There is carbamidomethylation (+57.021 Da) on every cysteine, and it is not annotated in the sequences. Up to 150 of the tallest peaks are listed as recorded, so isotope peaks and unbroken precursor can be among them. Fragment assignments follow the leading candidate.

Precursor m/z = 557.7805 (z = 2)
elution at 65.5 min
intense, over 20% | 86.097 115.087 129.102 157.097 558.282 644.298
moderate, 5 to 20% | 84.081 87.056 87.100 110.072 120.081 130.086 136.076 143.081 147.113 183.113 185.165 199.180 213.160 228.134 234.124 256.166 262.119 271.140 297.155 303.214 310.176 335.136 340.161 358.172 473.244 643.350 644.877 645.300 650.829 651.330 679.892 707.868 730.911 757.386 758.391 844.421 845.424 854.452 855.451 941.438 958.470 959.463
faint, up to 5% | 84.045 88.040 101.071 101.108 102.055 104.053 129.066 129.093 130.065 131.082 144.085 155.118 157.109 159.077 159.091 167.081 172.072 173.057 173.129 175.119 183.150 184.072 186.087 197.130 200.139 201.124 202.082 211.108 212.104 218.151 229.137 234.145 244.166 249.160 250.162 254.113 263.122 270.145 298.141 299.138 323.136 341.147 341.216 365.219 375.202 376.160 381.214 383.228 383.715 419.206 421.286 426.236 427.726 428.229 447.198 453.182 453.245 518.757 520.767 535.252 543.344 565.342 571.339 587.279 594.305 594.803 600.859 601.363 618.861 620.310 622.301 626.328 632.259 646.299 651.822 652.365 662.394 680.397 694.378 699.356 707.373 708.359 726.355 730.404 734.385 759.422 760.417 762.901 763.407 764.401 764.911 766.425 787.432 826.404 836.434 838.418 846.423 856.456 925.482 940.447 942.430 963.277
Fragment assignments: imm. K-NH3 (84.081) | imm. L/I (86.097) | imm. N (87.056) | imm. L/I isotope (87.100) | imm. K (101.108) | a1 (129.102) | y1-NH3 (130.086) | imm. Y (136.076) | y1 (147.113) | b1 (157.097) | internal GN (172.072) | internal SI-CO (173.129) | internal SI-H2O (183.113) | internal NS-H2O (184.072) | internal SI (201.124) | internal NS (202.082) | b2-NH3 (254.113) | b2 (271.140) | y2 (310.176) | internal GNY (335.136) | b3-H2O (340.161) | b3-NH3 (341.147) | b3 (358.172) | b4-H2O (453.245) | y3 (473.244) | y4 (587.279) | y5 (644.298) | y5 isotope (645.300) | y5 2nd isotope (646.299) | y6 (757.386) | y6 isotope (758.391) | y7-H2O (826.404) | y7 (844.421) | y7 isotope (845.424) | y7 2nd isotope (846.423) | y8-H2O (940.447) | y8-NH3 (941.438) | y8 (958.470)
Candidates, best first:
1) (carb)-LNSIGNYYK (prob. 99%)
Mods: carbamylation on the N-terminus
Chemical formula: C50H75N13O16
Precursor error: +0.9 ppm
Backbone bonds with an ion: 8 of 8
Observed mass: 1113.546 Da
Order not shown by the fragments: none

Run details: Sample origin: Homo sapiens. Sample conditions: strain: U2OS; treatment: hydroxyurea; time: 2 h; extract: His10-SUMO-2 conjugate purification (denaturing). enzyme=trypsin. Fragmentation = HCD.